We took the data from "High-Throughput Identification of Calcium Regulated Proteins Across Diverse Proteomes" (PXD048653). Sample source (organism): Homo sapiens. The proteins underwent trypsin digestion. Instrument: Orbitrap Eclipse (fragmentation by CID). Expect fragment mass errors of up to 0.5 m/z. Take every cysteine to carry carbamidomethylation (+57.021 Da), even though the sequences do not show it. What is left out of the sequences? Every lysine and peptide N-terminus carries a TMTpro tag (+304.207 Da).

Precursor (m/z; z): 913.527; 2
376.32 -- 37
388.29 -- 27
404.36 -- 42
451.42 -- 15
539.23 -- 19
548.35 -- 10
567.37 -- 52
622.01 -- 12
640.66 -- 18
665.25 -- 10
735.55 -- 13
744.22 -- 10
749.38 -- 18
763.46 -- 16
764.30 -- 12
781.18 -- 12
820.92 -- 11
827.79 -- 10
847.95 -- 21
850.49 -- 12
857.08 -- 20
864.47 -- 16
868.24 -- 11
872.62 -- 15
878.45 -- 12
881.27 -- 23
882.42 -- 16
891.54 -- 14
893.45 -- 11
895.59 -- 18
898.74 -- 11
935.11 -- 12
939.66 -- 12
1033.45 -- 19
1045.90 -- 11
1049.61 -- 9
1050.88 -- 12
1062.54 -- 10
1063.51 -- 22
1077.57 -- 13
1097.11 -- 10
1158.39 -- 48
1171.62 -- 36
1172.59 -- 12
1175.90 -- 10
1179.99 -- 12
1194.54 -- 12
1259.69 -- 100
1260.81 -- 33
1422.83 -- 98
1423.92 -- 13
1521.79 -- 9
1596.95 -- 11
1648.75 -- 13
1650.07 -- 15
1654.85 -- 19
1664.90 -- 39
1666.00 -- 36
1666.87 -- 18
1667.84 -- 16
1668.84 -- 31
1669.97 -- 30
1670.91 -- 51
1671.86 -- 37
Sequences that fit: {"VYPVSGGLSNLLFR": "90%"}
Modifications: only the fixed ones
Formula: C79[13C]7H137N19[15N]2O22
Monoisotopic mass: 1825.0423 Da
Explained intensity: 36%
Bond coverage: 6 of 13
Source protein: Choline/ethanolamine kinase (CHKB, Q9Y259)
Location: 71-84
Organism: Homo sapiens
Measured neutral mass: 1825.039 Da
Matched peaks: 376.32 [a1] | 404.36 [b1] | 548.35 [y4] | 567.37 [b2] | 735.55 [a4] | 749.38 [y6] | 763.46 [b4] | 850.49 [b5] | 1049.61 [a8] | 1063.51 [y10] | 1077.57 [b8] | 1259.69 [y12] | 1260.81 [y12 13C] | 1422.83 [y13] | 1423.92 [y13 13C]